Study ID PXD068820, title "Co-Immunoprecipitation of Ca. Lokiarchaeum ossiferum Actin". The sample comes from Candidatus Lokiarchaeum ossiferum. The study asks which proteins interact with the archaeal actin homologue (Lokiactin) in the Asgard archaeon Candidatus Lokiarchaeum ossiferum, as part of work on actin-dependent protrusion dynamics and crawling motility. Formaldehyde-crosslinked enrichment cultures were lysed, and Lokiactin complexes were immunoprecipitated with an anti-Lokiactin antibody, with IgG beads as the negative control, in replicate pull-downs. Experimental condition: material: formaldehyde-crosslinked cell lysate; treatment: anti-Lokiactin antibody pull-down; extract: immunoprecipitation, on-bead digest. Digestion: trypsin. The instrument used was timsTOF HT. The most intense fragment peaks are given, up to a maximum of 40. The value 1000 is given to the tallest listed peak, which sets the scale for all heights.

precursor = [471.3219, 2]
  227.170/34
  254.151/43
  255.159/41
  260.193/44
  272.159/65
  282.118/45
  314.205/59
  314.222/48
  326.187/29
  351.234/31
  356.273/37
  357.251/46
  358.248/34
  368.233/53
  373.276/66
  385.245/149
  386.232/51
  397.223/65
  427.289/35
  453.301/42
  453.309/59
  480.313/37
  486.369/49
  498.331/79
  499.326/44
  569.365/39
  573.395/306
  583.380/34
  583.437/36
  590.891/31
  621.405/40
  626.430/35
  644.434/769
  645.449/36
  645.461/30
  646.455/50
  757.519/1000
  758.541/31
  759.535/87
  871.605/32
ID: ALLASILLK, probability 99%
Modified residues: none
Theoretical neutral mass: 940.6321 Da
Precursor mass error: -3.0 ppm
Protein match: Aspartate carbamoyltransferase (pyrB, A0ABY6HQW9)
Location: 310-318
Species: Candidatus Lokiarchaeum
Measured neutral mass: 940.629 Da
Residues whose order the peaks leave open: A1-L2, L8-K9
Ion assignments: 254.151 is LAS-H2O internal; 260.193 is y2; 272.159 is LAS internal; 314.205 is y6-NH3++; 351.234 is b4-H2O; 373.276 is y3; 385.245 is LLAS internal; 427.289 is y8-NH3++; 486.369 is y4; 569.365 is b6; 573.395 is y5; 626.430 is y6-H2O; 644.434 is y6; 757.519 is y7